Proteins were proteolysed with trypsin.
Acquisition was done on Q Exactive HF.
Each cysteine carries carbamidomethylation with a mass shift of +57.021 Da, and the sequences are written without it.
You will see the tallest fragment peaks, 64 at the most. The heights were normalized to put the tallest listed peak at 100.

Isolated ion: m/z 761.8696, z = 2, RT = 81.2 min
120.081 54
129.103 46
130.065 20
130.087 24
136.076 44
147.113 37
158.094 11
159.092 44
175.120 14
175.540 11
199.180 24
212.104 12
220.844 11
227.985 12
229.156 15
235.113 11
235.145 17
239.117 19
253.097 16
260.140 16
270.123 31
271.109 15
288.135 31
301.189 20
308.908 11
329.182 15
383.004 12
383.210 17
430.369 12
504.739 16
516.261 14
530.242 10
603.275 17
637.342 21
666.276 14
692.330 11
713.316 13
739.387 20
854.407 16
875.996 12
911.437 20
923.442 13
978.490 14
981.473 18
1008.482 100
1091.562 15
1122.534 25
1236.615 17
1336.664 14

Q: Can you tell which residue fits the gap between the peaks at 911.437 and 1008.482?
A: The difference is 97.045, which corresponds to proline (P), residue mass 97.053.

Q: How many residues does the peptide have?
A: 14 residues long.

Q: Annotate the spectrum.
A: y1 +K (147.113); y3 +GP (301.189); y7 (739.387); y8 +D (854.407); y9 +G (911.437); y10 +P (1008.482); y10^2 (504.739); y11 +N (1122.534); y13 +TL (1336.664); b2 +WT (288.135); y1-H2O (129.103); y1-NH3 (130.087); b2-H2O (270.123); b3-H2O (383.210); a2 (260.140); internal-NP (212.104); internal-TLN (329.182); Imm-F (120.081); Imm-Y (136.076); Imm-W (159.092)

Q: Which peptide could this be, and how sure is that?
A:
* WTLNPGDGAFYGPK: high

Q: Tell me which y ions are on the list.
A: y1, y3, y7, y8, y9, y10, y11 and y13.